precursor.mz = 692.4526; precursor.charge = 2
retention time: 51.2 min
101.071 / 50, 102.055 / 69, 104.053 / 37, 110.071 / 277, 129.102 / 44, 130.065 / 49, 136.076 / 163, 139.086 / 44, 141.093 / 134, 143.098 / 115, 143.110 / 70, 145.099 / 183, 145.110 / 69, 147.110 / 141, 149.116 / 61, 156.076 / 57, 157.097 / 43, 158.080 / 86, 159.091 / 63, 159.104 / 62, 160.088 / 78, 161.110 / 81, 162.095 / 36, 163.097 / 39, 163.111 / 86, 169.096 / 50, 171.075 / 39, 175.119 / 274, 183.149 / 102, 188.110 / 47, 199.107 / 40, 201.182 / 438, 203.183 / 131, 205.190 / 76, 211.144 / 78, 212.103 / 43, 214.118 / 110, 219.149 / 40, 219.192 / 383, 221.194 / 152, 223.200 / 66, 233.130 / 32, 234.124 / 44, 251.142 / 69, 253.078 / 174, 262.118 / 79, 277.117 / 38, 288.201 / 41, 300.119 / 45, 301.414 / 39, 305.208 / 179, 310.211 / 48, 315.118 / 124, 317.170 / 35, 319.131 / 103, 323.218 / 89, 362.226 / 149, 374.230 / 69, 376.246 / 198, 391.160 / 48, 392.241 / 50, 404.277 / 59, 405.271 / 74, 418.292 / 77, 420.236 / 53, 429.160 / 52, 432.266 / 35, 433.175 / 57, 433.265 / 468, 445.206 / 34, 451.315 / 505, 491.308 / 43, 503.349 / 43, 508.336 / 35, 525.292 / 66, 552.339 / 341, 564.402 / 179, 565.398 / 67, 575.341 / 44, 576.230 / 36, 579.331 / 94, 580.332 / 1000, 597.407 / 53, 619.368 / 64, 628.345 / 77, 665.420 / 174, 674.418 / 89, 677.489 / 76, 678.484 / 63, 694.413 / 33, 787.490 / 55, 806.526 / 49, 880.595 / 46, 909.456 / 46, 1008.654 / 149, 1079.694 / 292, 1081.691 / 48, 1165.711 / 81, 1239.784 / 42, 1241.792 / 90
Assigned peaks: y1 175.119, y2 288.201, b1 376.246, a2 405.271, b2 433.265, b4 575.341, y5 597.407, b5 674.418, b6 787.490, y8 880.595, y10 1008.654
Rank 1: [+304.2054]-AGAAVLPLVLR
Est. probability: 90%
Modifications: an iTRAQ 8-plex tag on the N-terminus
Chemical formula: C57[13C]7H114N17[15N]O15
Calculated mass: 1382.8916 Da
Share of listed intensity explained: 14%
Cleavages seen: 8 of 10
Measured neutral mass: 1382.891 Da
Order not fixed by the main ion series: P7-V9

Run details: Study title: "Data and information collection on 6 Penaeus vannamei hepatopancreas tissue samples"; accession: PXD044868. Organism(s): Penaeus vannamei. Sample conditions: material: hepatopancreas; treatment: white spot syndrome virus infection; time: 12 h post infection. Proteins were subjected to digestion with trypsin. The experiment used Q Exactive HF as its mass spectrometer.